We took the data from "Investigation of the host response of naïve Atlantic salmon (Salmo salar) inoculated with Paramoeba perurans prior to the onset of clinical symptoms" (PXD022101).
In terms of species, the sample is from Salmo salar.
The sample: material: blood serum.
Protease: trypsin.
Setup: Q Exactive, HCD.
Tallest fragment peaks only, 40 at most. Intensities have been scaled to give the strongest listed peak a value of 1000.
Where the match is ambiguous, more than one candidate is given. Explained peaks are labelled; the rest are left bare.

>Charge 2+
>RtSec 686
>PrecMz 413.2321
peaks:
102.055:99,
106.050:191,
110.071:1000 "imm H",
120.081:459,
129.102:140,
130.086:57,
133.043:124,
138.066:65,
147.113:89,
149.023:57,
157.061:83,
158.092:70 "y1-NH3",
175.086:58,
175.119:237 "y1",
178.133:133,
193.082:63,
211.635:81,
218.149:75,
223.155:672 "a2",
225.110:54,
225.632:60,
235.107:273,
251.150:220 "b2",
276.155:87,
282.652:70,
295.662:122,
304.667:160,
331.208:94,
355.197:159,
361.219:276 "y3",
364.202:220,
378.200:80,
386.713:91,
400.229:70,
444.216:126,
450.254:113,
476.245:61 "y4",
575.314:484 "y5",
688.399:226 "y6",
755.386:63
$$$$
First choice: HIVDSVR
Estimated confidence: secure, 99%
Modified residues: none | Elemental formula: C35H60N12O11 | Monoisotopic mass: 824.4505 Da | Explained intensity: 47% | Bonds covered: 5 of 6 | Precursor neutral mass: 824.450 Da